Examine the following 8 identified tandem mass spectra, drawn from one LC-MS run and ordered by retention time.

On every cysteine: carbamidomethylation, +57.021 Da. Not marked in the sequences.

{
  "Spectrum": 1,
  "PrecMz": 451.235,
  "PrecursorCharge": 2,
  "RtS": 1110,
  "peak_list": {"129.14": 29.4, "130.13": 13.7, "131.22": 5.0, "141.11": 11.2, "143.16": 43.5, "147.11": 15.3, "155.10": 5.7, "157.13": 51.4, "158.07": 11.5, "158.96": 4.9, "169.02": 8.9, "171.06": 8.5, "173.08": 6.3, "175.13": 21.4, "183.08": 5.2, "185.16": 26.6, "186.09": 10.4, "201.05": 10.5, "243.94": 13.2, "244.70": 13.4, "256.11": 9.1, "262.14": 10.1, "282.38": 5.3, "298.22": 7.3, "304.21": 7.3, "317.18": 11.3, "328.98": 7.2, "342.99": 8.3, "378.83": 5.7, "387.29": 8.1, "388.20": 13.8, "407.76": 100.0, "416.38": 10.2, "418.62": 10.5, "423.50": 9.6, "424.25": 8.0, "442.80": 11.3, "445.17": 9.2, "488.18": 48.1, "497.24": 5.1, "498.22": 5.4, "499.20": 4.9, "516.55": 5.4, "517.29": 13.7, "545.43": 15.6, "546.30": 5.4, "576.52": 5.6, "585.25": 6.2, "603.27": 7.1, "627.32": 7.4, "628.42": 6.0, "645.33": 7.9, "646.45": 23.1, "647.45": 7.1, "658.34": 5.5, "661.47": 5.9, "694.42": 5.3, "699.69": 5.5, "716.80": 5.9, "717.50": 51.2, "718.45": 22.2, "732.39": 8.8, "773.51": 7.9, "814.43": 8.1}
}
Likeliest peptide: SPAEEAGLK (very strong, 99%)
Formula: C38H64N10O15
Calculated monoisotopic mass: 900.4553 Da
Peaks accounted for: y1 = 147.11, y3 = 317.18, y4 = 388.20, y5 = 517.29, y6 = 646.45, y7 = 717.50, y8 = 814.43, y8^2 = 407.76, b2 = 185.16, b3 = 256.11, b6 = 585.25, y1-H2O = 129.14, a2 = 157.13, y6+i = 647.45, y7+i = 718.45

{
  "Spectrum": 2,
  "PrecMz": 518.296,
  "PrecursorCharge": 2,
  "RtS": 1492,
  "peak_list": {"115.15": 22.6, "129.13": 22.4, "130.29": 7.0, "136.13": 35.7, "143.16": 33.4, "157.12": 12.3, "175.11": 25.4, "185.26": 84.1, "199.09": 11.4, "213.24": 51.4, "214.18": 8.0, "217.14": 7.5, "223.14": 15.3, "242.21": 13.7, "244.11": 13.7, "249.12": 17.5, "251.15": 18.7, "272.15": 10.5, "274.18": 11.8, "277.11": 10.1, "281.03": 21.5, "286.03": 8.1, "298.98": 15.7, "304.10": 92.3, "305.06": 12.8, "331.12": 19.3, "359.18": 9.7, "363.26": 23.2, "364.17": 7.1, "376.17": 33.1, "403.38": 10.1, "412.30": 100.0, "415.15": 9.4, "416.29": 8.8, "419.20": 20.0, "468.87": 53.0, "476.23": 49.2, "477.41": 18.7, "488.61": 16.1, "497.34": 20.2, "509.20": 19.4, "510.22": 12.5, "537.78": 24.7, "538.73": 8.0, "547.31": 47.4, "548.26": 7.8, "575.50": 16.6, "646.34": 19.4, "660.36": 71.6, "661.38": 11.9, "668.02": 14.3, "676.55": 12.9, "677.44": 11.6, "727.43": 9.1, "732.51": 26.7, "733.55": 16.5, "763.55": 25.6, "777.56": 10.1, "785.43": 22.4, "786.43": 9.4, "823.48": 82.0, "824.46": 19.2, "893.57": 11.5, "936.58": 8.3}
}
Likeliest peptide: VLYLKDER (very strong, 99%)
Formula: C47H78N12O14
Calculated monoisotopic mass: 1034.5760 Da
Peaks accounted for: y1 = 175.11, y2 = 304.10, y3 = 419.20, y4 = 547.31, y4^2 = 274.18, y5 = 660.36, y6 = 823.48, y6^2 = 412.30, y7 = 936.58, y7^2 = 468.87, b2 = 213.24, b3 = 376.17, b6 = 732.51, y1-H2O = 157.12, a2 = 185.26, prec-H2O^2 = 509.20, Y immonium = 136.13, y4+i = 548.26, y5+i = 661.38, b6+i = 733.55, y6+i = 824.46

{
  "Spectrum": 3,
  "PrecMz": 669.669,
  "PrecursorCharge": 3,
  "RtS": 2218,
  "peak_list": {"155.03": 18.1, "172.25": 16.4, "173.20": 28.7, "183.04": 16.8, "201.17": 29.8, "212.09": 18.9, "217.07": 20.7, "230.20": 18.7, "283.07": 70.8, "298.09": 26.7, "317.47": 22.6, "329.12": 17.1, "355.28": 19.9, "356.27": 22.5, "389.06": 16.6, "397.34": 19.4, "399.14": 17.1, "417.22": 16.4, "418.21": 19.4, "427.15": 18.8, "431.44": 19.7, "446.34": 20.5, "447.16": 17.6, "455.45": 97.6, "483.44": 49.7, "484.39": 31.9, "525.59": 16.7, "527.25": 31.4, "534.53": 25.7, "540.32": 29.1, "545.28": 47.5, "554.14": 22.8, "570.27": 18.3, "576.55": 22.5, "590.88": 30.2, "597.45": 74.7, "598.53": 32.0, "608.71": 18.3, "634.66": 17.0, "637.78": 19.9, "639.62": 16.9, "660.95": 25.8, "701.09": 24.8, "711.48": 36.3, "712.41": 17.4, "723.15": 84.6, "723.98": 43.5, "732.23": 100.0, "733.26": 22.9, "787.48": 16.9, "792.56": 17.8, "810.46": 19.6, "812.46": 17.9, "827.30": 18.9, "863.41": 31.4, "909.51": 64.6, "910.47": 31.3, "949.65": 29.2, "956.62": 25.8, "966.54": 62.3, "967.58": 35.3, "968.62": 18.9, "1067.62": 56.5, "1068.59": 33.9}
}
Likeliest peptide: VTDTQPGQLTGPTNGPNGPR (very strong, 99%)
Formula: C83H135N27O31
Calculated monoisotopic mass: 2005.9817 Da
Peaks accounted for: y3 = 329.12, y5 = 540.32, y6 = 597.45, y7 = 711.48, y7^2 = 356.27, y8 = 812.46, y9 = 909.51, y9^2 = 455.45, y10 = 966.54, y11 = 1067.62, y11^2 = 534.53, y12^2 = 590.88, y15^2 = 732.23, b2 = 201.17, b4 = 417.22, b5 = 545.28, b8 = 827.30, b5-H2O = 527.25, b8-NH3 = 810.46, a2 = 173.20, y7+i = 712.41, y9+i = 910.47, y10+i = 967.58, y11+i = 1068.59

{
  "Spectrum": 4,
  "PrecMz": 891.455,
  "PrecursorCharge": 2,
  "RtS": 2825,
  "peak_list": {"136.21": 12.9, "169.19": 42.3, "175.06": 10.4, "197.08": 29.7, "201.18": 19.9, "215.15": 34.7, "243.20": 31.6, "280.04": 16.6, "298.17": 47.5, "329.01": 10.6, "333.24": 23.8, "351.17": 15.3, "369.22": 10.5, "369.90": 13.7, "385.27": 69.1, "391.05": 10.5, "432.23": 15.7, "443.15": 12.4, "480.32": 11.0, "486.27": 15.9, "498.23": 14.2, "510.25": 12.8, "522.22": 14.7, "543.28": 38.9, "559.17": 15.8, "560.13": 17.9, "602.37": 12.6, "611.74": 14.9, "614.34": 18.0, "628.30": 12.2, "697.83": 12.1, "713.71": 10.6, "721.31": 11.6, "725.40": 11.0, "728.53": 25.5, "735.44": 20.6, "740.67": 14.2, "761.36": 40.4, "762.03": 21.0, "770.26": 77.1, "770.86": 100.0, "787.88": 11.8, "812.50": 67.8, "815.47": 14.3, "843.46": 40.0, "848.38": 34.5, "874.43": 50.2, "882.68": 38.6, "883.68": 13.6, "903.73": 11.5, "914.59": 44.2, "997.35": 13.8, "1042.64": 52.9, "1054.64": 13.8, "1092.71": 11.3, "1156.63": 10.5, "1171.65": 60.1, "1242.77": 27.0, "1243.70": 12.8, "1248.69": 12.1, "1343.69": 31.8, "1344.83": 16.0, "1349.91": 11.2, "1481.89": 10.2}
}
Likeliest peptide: IEPVTAEQADNAGTPLR (very strong, 99%)
Formula: C75H124N22O28
Calculated monoisotopic mass: 1780.8955 Da
Peaks accounted for: y1 = 175.06, y3 = 385.27, y4 = 486.27, y5 = 543.28, y6 = 614.34, y7 = 728.53, y8 = 843.46, y9 = 914.59, y10 = 1042.64, y11 = 1171.65, y12 = 1242.77, y13 = 1343.69, y15^2 = 770.86, b2 = 243.20, b10 = 1054.64, a2 = 215.15, b5-H2O or y10^2 = 522.22, prec-H2O^2 = 882.68, y12+i = 1243.70, y13+i = 1344.83

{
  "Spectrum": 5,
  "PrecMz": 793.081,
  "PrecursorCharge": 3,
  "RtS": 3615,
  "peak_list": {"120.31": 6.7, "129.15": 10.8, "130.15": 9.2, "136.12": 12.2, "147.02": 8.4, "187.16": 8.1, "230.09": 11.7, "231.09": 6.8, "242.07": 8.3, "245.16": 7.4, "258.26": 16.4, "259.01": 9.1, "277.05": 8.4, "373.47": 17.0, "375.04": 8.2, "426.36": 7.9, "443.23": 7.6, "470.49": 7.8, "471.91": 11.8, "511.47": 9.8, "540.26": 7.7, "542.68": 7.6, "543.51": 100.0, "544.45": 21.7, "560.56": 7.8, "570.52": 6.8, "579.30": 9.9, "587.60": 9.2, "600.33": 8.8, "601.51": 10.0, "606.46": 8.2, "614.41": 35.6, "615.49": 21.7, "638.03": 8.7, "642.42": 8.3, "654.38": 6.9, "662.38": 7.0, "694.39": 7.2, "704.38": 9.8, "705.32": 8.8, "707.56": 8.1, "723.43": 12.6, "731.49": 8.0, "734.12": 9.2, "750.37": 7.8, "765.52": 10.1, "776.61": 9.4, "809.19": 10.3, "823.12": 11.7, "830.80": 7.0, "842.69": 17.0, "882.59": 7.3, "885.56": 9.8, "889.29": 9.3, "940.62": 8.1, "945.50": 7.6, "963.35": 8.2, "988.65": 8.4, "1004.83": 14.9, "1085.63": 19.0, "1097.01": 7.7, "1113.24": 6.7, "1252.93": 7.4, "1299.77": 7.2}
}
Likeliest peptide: QKLIEQFGYANPM[Oxidation]QVPQIEK (strong, 90%)
Formula: C107H169N27O32S
Calculated monoisotopic mass: 2376.2148 Da
Peaks accounted for: y1 = 147.02, y5 = 614.41, y8 = 988.65, y9 = 1085.63, y9^2 = 543.51, y10^2 = 600.33, y17^2 = 1004.83, b4^2 = 242.07, b15^2 = 882.59, b6-NH3 = 723.43, b11-H2O^2 = 638.03, y1-H2O or b2^2 = 129.15, Y immonium = 136.12

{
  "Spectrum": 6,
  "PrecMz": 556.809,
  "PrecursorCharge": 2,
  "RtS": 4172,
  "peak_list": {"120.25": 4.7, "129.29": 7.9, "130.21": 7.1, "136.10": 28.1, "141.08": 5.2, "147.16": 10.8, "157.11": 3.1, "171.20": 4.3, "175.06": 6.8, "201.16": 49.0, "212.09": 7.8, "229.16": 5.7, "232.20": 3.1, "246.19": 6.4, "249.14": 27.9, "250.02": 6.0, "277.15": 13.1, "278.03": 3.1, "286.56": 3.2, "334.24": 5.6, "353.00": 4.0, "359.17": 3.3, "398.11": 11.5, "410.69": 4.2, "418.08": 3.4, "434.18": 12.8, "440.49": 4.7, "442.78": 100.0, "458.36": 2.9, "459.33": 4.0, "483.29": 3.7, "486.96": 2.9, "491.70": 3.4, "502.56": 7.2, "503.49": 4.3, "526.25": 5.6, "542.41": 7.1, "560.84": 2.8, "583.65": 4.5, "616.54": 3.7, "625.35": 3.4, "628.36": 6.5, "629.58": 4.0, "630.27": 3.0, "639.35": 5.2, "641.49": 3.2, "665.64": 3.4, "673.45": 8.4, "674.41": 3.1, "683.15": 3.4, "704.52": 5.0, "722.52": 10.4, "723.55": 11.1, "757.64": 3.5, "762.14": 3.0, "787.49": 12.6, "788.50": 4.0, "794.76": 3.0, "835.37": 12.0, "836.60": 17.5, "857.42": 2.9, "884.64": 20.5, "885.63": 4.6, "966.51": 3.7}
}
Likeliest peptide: DLPNWQIVK (very strong, 99%)
Formula: C52H81N13O14
Calculated monoisotopic mass: 1111.6026 Da
Peaks accounted for: y1 = 147.16, y2 = 246.19, y5 = 673.45, y6 = 787.49, y7 = 884.64, y7^2 = 442.78, b8 = 966.51, a2 = 201.16, y5+i = 674.41, y6+i = 788.50, y7+i = 885.63

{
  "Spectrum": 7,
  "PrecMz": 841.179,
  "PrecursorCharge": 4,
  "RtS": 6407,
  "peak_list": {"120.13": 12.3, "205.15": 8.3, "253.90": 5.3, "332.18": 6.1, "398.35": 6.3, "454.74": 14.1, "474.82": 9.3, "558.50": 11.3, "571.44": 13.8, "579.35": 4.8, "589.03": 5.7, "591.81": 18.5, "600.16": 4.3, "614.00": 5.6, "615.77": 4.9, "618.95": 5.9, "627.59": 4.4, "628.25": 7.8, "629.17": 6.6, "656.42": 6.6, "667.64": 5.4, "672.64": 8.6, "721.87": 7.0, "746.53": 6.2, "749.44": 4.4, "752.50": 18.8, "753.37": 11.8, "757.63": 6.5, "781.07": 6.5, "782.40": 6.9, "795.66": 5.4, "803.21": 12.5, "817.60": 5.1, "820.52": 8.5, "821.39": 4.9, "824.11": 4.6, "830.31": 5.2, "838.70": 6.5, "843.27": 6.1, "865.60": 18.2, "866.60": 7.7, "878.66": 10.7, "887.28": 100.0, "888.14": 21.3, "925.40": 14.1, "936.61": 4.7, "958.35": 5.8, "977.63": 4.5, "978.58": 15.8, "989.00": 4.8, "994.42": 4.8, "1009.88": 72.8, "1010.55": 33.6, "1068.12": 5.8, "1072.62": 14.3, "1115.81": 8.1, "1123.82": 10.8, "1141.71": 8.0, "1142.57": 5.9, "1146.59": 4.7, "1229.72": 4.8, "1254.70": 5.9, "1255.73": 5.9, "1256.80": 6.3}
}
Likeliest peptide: FGMPGVAWRDPDFIPAYVLNHILGGGAFTSR (very strong, 99%)
Formula: C157H229N41O40S
Calculated monoisotopic mass: 3360.6866 Da
Peaks accounted for: y8 = 752.50, y9 = 865.60, y10 = 978.58, y11 = 1115.81, y11^2 = 558.50, y12 = 1229.72, y15^2 = 803.21, y16^2 = 838.70, y17^2 = 887.28, y17^3 = 591.81, y25^3 = 925.40, y28^3 = 1009.88, y30^3 = 1072.62, b2 = 205.15, b18^2 = 1010.55, b6-H2O = 571.44, F immonium = 120.13, y8+i = 753.37, y9+i = 866.60

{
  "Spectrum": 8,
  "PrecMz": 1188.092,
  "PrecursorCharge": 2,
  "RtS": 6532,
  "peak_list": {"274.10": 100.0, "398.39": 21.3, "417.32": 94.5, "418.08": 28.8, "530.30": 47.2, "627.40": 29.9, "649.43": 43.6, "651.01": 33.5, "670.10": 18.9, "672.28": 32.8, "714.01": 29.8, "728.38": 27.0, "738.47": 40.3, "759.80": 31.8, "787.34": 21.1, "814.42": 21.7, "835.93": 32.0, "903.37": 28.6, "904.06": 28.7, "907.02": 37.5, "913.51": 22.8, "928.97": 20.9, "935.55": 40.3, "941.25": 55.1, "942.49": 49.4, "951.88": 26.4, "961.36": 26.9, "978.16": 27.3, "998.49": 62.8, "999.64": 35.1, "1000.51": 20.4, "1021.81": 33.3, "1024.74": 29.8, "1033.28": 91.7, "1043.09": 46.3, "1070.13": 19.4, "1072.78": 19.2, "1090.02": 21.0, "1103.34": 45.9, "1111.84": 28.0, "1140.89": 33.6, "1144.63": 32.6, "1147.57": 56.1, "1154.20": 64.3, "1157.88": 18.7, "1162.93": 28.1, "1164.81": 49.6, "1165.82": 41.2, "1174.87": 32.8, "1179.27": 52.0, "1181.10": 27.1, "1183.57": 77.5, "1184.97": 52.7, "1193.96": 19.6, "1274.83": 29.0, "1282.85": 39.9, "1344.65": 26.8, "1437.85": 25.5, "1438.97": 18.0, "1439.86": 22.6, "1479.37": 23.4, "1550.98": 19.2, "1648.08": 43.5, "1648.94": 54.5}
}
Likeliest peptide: TPLPGFDPIYYLYWYPDVR (strong, 90%)
Formula: C119H159N23O29
Calculated monoisotopic mass: 2374.1674 Da
Peaks accounted for: y2 = 274.10, y5 = 649.43, y7 = 998.49, y8 = 1111.84, y9 = 1274.83, y10 = 1437.85, y11 = 1550.98, y12 = 1648.08, b7 = 728.38, prec-H2O^2 = 1179.27, y7+i = 999.64, y10+i = 1438.97, y12+i = 1648.94

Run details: The biological material was derived from Methylorubrum extorquens PA1. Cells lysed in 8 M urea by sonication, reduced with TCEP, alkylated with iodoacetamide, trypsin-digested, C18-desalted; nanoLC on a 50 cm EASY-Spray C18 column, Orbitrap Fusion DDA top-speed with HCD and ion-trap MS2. Digestion protease: trypsin. Which instrument and fragmentation? Orbitrap Fusion and HCD. Low-resolution MS/MS; allow 0.5 m/z on fragment masses.